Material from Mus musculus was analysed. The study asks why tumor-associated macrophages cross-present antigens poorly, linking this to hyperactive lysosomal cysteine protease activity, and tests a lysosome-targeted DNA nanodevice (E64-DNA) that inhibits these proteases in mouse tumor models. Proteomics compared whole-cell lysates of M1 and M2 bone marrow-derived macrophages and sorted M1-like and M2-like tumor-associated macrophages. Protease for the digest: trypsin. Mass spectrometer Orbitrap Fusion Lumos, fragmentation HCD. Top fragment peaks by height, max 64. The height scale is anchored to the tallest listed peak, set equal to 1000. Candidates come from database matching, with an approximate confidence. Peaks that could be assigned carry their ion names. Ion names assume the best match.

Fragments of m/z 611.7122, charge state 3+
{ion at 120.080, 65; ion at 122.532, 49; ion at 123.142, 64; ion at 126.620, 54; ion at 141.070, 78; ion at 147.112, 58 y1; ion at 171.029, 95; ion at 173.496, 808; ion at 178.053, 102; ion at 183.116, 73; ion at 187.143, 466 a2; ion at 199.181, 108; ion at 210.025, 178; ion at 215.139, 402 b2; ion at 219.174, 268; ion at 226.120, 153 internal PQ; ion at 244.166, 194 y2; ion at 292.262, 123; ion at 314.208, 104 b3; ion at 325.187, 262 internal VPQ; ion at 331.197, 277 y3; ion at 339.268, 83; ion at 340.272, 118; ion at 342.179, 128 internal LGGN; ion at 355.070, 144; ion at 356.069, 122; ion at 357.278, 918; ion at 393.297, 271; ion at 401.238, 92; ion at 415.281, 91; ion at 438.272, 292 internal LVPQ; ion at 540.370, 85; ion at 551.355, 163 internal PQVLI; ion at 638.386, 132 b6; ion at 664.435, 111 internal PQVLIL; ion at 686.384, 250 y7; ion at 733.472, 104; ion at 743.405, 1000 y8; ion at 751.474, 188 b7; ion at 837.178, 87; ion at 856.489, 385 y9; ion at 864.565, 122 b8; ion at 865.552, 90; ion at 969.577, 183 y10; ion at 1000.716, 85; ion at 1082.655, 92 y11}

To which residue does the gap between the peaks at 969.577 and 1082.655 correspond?
Here the gap is 113.078, a match for leucine or isoleucine (L/I) with its residue mass of 113.084.

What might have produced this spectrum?
- TLVPQVLILLGGNALSPK, 99%

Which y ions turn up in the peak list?
y1, y2, y3, y7, y8, y9, y10 and y11.